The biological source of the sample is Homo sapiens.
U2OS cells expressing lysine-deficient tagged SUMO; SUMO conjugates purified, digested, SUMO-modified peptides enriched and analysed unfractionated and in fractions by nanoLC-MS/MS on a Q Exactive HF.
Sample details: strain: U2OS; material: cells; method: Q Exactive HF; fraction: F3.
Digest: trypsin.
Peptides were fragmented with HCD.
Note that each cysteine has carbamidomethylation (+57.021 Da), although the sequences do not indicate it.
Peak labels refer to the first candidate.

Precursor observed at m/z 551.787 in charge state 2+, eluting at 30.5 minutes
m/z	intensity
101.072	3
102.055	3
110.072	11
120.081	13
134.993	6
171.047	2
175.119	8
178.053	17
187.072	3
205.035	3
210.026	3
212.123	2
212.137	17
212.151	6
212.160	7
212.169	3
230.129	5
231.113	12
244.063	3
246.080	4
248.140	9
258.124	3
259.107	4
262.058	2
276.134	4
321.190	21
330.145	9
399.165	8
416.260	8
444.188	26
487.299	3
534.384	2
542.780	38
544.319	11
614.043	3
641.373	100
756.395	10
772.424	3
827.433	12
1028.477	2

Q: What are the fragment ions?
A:
m/z 175.119: y(1) +R
m/z 416.260: y(3) +LQ
m/z 487.299: y(4) +A
m/z 544.319: y(5) +G
m/z 641.373: y(6) +P
m/z 321.190: y(6)++
m/z 756.395: y(7) +D
m/z 827.433: y(8) +A
m/z 276.134: b(2) +QF
m/z 258.124: b(2)-H2O
m/z 259.107: b(2)-NH3
m/z 330.145: b(3)-NH3
m/z 444.188: b(4)-H2O
m/z 101.072: a(1)
m/z 248.140: a(2)
m/z 542.780: parent-H2O++
m/z 187.072: int. AD
m/z 120.081: imm(F)

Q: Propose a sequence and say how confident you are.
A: QFADPGALQR [0.99]

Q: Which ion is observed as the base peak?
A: Peak at m/z 641.373, assigned y(6): the last 6 residues (PGALQR), charge 1+.

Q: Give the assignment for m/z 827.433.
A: That peak, m/z 827.433, is y(8): the last 8 residues (ADPGALQR), charge 1+.

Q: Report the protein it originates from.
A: Zinc finger and BTB domain-containing protein 17 (ZBTB17, Q13105), residues 510 to 519.